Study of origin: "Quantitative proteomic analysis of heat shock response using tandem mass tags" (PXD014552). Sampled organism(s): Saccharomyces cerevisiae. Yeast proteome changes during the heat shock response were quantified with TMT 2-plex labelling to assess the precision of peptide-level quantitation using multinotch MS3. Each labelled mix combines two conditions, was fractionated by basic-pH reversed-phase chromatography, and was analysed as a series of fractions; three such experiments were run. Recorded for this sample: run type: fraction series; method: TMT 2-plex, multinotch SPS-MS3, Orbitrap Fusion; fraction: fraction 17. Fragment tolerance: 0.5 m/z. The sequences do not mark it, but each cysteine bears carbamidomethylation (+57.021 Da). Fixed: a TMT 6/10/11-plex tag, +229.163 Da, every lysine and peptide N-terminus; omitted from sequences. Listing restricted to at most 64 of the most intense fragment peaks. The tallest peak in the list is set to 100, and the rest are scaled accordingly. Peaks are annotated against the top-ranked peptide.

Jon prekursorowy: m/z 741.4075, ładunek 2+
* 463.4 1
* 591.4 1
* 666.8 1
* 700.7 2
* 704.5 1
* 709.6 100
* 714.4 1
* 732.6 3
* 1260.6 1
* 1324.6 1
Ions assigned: -
Possible peptides: none found